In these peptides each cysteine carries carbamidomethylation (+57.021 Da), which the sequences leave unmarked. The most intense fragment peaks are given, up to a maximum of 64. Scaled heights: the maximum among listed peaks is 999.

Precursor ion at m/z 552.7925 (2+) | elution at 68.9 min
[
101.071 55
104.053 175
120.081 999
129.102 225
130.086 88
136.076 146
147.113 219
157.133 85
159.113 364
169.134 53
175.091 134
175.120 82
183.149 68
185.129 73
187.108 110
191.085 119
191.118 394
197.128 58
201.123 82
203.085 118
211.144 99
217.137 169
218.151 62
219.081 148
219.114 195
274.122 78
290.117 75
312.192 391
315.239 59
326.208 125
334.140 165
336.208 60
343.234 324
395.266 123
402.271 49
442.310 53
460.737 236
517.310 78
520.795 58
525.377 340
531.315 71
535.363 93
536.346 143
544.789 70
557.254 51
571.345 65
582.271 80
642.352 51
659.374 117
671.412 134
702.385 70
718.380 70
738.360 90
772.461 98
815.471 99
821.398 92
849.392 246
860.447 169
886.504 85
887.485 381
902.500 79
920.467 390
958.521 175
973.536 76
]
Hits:
1. MAALM(+15.99)EVPVK, 0.60
2. M(+15.99)AALMEVPVK, 0.40
Neutral mass: 1103.570 Da
Interpreted peaks (top candidate): [(104.053, "imm M"), (129.102, "y1-H2O"), (130.086, "y1-NH3"), (147.113, "y1"), (175.091, "a2"), (203.085, "b2"), (274.122, "b3"), (326.208, "y3-NH3"), (343.234, "y3"), (520.795, "parent-CH4SO++"), (571.345, "y5"), (718.380, "y6"), (902.500, "y8"), (973.536, "y9")]

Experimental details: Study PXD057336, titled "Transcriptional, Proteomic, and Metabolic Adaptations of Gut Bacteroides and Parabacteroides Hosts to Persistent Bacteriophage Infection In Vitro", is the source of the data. The sample was digested using trypsin. Instrument used: Orbitrap Exploris 480. Fragmentation used: HCD.